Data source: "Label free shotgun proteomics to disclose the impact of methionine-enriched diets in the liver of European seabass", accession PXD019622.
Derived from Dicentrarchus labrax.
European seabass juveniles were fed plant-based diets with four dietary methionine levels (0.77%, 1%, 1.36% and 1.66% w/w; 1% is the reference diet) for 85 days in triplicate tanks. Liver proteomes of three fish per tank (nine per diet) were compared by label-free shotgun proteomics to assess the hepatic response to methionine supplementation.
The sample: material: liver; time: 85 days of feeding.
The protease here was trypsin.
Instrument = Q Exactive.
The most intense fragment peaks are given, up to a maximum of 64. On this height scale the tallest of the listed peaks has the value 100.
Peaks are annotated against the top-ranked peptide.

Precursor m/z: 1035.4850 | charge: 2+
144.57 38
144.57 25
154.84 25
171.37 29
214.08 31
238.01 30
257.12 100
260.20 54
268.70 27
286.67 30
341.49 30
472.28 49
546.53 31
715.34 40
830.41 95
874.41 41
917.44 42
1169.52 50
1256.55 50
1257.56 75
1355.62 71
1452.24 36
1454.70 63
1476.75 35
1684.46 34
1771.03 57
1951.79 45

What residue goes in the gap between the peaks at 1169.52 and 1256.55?
Peak-to-peak difference 87.03; matches serine (S), residue mass 87.03.

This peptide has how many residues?
19 residues.

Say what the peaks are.
260.20 y(2), 472.28 y(4), 830.41 y(7), 917.44 y(8), 1169.52 y(10), 1256.55 y(11), 1355.62 y(12), 1454.70 y(13), 257.12 b(3), 715.34 b(7)

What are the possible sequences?
1) AGQIDMVVSDHSPC[Carbamidomethyl]TPDLK 99%

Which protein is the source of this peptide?
allantoinase (zgc:103559, A0A8P4GI96), residues 305 to 323.

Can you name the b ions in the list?
b3 and b7.

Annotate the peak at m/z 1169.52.
The signal at m/z 1169.52 is annotated y(10): the last 10 residues (DHSPCTPDLK), charge 1+.

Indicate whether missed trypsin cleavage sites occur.
Missed cleavages: none.